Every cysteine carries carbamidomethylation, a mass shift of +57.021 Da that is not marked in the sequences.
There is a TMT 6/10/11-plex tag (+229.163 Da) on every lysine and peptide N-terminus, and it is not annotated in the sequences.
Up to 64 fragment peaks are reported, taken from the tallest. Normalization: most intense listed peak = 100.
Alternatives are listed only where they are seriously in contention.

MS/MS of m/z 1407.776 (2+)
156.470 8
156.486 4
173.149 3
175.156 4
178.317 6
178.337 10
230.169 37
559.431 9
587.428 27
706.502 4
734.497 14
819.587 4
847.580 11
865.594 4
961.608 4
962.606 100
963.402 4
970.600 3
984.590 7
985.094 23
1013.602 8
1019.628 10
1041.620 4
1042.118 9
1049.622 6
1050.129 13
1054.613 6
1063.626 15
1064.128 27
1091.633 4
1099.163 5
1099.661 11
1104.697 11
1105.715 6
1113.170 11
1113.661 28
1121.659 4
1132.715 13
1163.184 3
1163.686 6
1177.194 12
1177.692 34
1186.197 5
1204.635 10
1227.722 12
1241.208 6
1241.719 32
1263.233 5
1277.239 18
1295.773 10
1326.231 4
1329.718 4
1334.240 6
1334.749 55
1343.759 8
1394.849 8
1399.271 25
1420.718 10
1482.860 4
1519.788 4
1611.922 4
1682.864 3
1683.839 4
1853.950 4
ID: KFLDGIYVSEKGTVQQADE (confident)
PTMs: only the fixed ones
Elemental formula: C118[13C]12H207N26[15N]3O39
Calculated mass: 2813.5420 Da
Explained intensity: 50%
Backbone bonds with an ion: 15 of 18
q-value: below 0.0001
Protein's organism: Homo sapiens
Neutral mass: 2813.537 Da
Stretches of unproven order: S9-E10, G12-T13, A17-D18
Fragment matches: b4 962.606, intact tag 230.169, b13^2+ M+1 1064.128, b1 587.428, precursor-NH3^2+ 1399.271, b13^2+ 1063.626, b2 734.497, b6 1132.715, b15^2+ 1177.194, b3 847.580, b14^2+ 1113.170, b7 1295.773, y9 1204.635, y11 1420.718, b5 1019.628, a1 559.431, b8 1394.849, b11^2+ 984.590, b13-H2O^2+ 1054.613, b16^2+ 1241.208, b18^2+ 1334.240, a3 819.587, y12 1519.788, a2 706.502

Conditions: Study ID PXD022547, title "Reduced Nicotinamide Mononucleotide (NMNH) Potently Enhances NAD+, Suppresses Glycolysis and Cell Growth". This sample is of Homo sapiens origin. The sample: material: cultured cells. The sample was digested using trypsin. MS/MS on Orbitrap Fusion Lumos, fragmentation by HCD.